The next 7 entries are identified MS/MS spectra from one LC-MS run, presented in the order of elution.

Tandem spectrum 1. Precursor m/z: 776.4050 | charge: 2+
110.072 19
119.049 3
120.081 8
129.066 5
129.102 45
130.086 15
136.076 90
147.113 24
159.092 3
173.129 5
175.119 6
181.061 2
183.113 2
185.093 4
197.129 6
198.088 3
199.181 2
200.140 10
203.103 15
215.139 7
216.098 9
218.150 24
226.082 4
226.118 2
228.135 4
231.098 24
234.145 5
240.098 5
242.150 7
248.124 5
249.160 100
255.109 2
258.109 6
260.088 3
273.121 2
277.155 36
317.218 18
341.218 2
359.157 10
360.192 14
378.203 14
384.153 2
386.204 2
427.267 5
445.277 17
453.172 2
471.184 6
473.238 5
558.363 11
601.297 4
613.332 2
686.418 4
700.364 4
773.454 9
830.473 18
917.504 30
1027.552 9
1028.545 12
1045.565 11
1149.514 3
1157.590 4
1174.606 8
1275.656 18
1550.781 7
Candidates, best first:
#1 YITEQSGSQIQVAK (0.99)
Chemical formula: C67H110N18O24
Order taken from the database: Y1-I2
Marked peaks:
129.102: y1-H2O
130.086: y1-NH3
136.076: immonium Y
147.113: y1
197.129: int. IT-H2O
198.088: int. QS-H2O
200.140: y2-H2O
203.103: int. TE-CO
215.139: int. IT
216.098: int. QS
218.150: y2
228.135: int. QV
231.098: int. TE
240.098: int. EQ-H2O
242.150: int. QI
249.160: a2
255.109: int. QSG-H2O
258.109: int. EQ
273.121: int. QSG
277.155: b2
317.218: y3
341.218: int. IQV
359.157: int. TEQ
360.192: b3-H2O
378.203: b3
386.204: int. GSQI
427.267: y4-H2O
445.277: y4
558.363: y5
686.418: y6
773.454: y7
830.473: y8
917.504: y9
1027.552: y10-H2O
1028.545: y10-NH3
1045.565: y10
1157.590: y11-NH3
1174.606: y11
1275.656: y12

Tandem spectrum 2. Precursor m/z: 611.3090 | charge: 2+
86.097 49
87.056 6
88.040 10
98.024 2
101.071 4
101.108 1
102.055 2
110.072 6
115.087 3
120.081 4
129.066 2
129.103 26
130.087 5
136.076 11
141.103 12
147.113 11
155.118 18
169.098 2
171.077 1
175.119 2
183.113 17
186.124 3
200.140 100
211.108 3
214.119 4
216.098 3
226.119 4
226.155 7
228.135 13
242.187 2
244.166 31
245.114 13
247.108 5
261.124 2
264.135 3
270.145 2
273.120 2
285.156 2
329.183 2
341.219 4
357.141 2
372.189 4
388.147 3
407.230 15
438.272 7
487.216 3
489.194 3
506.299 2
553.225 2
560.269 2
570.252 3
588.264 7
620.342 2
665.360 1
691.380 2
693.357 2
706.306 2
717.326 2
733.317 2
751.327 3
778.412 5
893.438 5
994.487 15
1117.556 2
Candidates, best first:
#1 NITDSANVYPK (0.99)
Chemical formula: C53H84N14O19
Order taken from the database: N1-I2
Marked peaks:
86.097: immonium L/I
87.056: a1
88.040: immonium D
101.108: immonium K
129.103: y1-H2O
130.087: y1-NH3
136.076: immonium Y
147.113: y1
186.124: int. NV-CO
200.140: a2
211.108: b2-NH3
214.119: int. NV
226.155: y2-H2O
228.135: b2
244.166: y2
261.124: int. YP
273.120: int. SAN
285.156: int. ANV
329.183: b3
372.189: int. SANV
388.147: int. DSAN
407.230: y3
506.299: y4
620.342: y5
691.380: y6
778.412: y7
893.438: y8
994.487: y9

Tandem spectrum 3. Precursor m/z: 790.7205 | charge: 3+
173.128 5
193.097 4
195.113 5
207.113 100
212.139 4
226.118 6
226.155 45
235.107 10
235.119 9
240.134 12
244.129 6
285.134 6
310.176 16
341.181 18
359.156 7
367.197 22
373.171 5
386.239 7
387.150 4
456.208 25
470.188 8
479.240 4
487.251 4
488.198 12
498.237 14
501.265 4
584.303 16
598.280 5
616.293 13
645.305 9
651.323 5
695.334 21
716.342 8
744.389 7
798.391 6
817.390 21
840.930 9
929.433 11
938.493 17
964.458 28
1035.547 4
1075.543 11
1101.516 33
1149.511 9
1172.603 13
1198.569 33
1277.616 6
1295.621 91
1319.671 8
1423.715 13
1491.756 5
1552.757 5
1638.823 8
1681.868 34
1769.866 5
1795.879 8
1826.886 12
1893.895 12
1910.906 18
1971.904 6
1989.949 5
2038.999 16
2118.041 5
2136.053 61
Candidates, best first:
#1 SFPKDDKEKPPHFTAFMGYK (0.99)
Chemical formula: C111H160N26O30S
Order taken from the database: S1-F2, Y19-K20
Marked peaks:
195.113: int. PP
207.113: a2
226.155: int. PK
235.107: b2
235.119: int. PH
244.129: int. KD
285.134: int. HF
310.176: y2
341.181: int. PKD
359.156: int. KDD
367.197: y3
373.171: int. DKE
386.239: int. KEK
456.208: int. PKDD
479.240: int. PPHF
487.251: int. KDDK
488.198: int. DDKE
498.237: y4
501.265: int. DKEK
584.303: int. PKDDK
645.305: y5
651.323: int. PPHFTA
716.342: y6
817.390: y7
840.930: y14(2+)
929.433: b8-H2O
964.458: y8
1075.543: b9
1101.516: y9
1198.569: y10
1277.616: y11-H2O
1295.621: y11
1423.715: y12
1552.757: y13
1795.879: y15
1893.895: y16-NH3
1910.906: y16
2038.999: y17
2118.041: y18-H2O
2136.053: y18

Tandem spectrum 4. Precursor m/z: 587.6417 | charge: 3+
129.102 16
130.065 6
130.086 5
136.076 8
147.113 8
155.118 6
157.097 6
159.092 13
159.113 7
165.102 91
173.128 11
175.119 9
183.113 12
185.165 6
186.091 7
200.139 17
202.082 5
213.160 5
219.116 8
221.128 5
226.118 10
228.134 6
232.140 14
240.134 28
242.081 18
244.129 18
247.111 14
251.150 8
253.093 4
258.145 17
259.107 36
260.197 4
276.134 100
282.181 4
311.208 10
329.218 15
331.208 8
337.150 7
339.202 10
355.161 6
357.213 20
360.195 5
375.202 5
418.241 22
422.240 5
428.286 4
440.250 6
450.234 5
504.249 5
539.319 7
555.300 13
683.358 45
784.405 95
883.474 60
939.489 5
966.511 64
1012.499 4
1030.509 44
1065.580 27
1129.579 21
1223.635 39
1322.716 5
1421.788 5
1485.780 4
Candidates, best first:
#1 FQVGSLVM[Oxidation]VTAGHSVGR (0.99)
Chemical formula: C76H125N23O23S
Order taken from the database: F1-Q2, G4-L6, A11-G12
Marked peaks:
129.102: int. VG-CO
157.097: int. VG
175.119: y1
185.165: int. LV-CO
200.139: int. QV-CO
213.160: int. LV
219.116: int. VM[Oxidation]-CO
226.118: int. VGS-H2O
228.134: int. QV
232.140: y2
240.134: int. GSL-H2O
244.129: int. VGS
247.111: int. VM[Oxidation]
258.145: int. GSL
259.107: b2-NH3
276.134: b2
331.208: y3
357.213: int. VGSL
360.195: int. LVM[Oxidation]
375.202: b3
418.241: y4
555.300: y5
683.358: y7
784.405: y8
883.474: y9
966.511: y10-CH4SO
1012.499: y10-H2O
1030.509: y10
1065.580: y11-CH4SO
1129.579: y11
1322.716: y14-CH4SO
1421.788: y15-CH4SO
1485.780: y15

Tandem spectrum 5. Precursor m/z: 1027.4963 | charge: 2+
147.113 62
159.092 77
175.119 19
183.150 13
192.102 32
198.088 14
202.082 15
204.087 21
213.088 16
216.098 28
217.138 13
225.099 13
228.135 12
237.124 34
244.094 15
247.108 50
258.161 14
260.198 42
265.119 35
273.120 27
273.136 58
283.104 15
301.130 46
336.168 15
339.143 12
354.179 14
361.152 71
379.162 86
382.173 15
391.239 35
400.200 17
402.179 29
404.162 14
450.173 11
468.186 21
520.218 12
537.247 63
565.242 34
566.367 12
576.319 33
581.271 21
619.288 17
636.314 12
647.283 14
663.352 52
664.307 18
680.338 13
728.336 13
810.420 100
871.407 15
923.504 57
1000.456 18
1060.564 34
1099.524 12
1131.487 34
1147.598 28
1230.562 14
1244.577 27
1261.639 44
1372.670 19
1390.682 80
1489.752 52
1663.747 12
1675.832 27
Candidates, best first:
#1 YTNWVENSHIFSGQMIK (0.99)
Chemical formula: C93H136N24O27S
Order taken from the database: Y1-T2, G13-Q14
Marked peaks:
147.113: y1
159.092: immonium W
198.088: int. TN-H2O
202.082: int. NS
216.098: int. TN
225.099: int. SH
237.124: a2
244.094: int. EN
247.108: b2-H2O
260.198: y2
265.119: b2
273.120: int. SGQ
273.136: int. NW-CO
301.130: int. NW
339.143: int. NSH
361.152: b3-H2O
379.162: b3
391.239: y3
400.200: int. NWV
402.179: int. TNW
404.162: int. SGQM
468.186: int. ENSH
537.247: a4
565.242: b4
576.319: y5
636.314: a5
647.283: b5-NH3
663.352: y6
664.307: b5
810.420: y7
923.504: y8
1060.564: y9
1131.487: b9
1147.598: y10
1244.577: b10
1261.639: y11
1372.670: y12-H2O
1390.682: y12
1489.752: y13
1663.747: b14
1675.832: y14

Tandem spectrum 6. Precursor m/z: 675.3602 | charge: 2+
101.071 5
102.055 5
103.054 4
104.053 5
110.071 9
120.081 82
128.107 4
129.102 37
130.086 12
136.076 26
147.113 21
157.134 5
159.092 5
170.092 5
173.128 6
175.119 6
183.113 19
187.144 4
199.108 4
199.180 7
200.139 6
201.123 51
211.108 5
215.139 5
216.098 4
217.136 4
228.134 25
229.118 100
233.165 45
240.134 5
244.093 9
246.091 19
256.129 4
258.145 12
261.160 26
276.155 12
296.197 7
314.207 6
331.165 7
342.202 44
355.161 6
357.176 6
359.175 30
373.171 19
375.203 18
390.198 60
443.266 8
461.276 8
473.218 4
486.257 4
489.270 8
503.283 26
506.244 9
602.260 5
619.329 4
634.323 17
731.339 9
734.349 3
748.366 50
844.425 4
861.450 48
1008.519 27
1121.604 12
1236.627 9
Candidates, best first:
#1 IDLFINMINEK (0.99)
Chemical formula: C61H100N14O18S
Order taken from the database: none
Marked peaks:
102.055: immonium E
104.053: immonium M
120.081: immonium F
129.102: y1-H2O
130.086: y1-NH3
147.113: y1
200.139: int. IN-CO
201.123: a2
211.108: b2-H2O
216.098: int. NE-CO
228.134: int. IN
229.118: b2
233.165: int. LF-CO
244.093: int. NE
246.091: int. NM
258.145: y2-H2O
261.160: int. LF
276.155: y2
314.207: a3
342.202: b3
357.176: int. INE
359.175: int. INM
373.171: y3-NH3
375.203: int. FIN
390.198: y3
461.276: a4
473.218: int. NMIN
486.257: y4-NH3
489.270: b4
503.283: y4
506.244: int. FINM
634.323: y5
731.339: y6-NH3
748.366: y6
844.425: y7-NH3
861.450: y7
1008.519: y8
1121.604: y9
1236.627: y10

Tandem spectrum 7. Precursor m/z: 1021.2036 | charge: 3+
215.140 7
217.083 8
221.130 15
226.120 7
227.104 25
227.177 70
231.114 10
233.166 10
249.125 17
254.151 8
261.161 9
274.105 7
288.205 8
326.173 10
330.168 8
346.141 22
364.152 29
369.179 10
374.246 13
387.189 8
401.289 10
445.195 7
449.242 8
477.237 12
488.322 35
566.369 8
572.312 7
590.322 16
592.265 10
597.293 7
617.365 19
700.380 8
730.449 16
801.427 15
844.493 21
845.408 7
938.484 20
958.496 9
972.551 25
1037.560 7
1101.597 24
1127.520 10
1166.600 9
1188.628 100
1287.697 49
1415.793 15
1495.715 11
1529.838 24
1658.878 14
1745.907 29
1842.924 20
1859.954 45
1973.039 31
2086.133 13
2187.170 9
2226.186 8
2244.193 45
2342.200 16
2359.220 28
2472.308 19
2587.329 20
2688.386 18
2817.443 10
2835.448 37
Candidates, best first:
#1 IIFTDLDGTLLNSENKVSEQNLESLIR (0.99)
Chemical formula: C133H221N35O47
Order taken from the database: I26-R27
Marked peaks:
215.140: int. TL
217.083: int. TD
221.130: int. FT-CO
227.177: b2
231.114: int. FT-H2O
233.166: int. IF-CO
249.125: int. FT
261.161: int. IF
274.105: int. DGT
288.205: y2
330.168: int. TDL
346.141: int. FTD-H2O
364.152: int. FTD
374.246: b3
387.189: int. LDGT
401.289: y3
445.195: int. TDLD
477.237: int. IFTD
488.322: y4
572.312: b5-H2O
590.322: b5
617.365: y5
730.449: y6
844.493: y7
958.496: b9-H2O
972.551: y8
1101.597: y9
1166.600: b21(2+)
1188.628: y10
1287.697: y11
1415.793: y12
1529.838: y13
1658.878: y14
1745.907: y15
1842.924: y16-NH3
1859.954: y16
1973.039: y17
2086.133: y18
2187.170: y19
2226.186: y20-H2O
2244.193: y20
2342.200: y21-NH3
2359.220: y21
2472.308: y22
2587.329: y23
2688.386: y24
2817.443: y25-H2O
2835.448: y25

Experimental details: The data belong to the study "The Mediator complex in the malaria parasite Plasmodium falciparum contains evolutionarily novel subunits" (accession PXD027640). Sample origin: Plasmodium falciparum 3D7. Experimental condition: strain: 3D7; genotype: PfMed31 HA-tagged; treatment: bait: PfMed31-HA. The enzyme used for digestion was trypsin. Spectra were acquired on Q Exactive.